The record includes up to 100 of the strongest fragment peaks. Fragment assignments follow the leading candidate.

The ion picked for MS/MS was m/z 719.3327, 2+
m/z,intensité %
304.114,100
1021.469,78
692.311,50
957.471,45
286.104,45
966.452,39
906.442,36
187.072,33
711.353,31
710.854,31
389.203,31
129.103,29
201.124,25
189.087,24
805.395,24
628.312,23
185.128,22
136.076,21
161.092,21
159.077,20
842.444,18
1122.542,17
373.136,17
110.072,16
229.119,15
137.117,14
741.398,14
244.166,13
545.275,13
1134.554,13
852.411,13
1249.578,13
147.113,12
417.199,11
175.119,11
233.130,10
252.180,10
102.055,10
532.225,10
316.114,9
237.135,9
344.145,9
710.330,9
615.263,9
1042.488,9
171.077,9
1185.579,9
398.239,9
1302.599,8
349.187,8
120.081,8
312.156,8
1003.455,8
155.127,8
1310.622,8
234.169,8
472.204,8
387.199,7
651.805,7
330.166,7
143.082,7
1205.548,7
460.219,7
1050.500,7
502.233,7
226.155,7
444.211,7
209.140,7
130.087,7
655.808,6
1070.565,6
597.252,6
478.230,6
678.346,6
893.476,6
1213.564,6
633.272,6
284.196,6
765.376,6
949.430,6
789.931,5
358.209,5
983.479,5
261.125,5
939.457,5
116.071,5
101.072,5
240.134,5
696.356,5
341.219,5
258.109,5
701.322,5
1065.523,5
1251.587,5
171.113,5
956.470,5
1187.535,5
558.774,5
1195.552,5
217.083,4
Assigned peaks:
y1+ +K	147.113
y2+ +W[Oxidation]	349.187
y3+ +E	478.230
y5+ +SI	678.346
y6+ +S	765.376
y7+ +S	852.411
y8+ +N	966.452
y9+ +V	1065.523
y10+ +G	1122.542
y11+ +E	1251.587
b2+ +DA	187.072
b3+ +E	316.114
b4+ +G	373.136
b5+ +V	472.204
y1-H2O+	129.103
y1-NH3+	130.087
y3-H2O+	460.219
y8-NH3+	949.430
a2+	159.077
a5+	444.211
p-H2O++	710.330
immonium E	102.055
First choice: DAEGVNSSSIEW[Oxidation]K
Probability correct: 0.90
Modified residues: oxidation on W12
Theoretical neutral mass: 1436.6420 Da
Mass error: +6.2 ppm
Intensity explained: 20%
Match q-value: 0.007
Neutral mass: 1436.651 Da
Stretches of unproven order: D1-A2, S9-I10

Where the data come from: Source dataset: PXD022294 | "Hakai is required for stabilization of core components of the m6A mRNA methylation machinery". Derived from Drosophila melanogaster. Recorded for this sample: strain: S2R+; material: cells; silac mix: Hakai knockdown (heavy) vs lacZ control knockdown (light), forward. The enzyme used for digestion was trypsin. Fragmentation was carried out by HCD, with Q Exactive Plus as the instrument.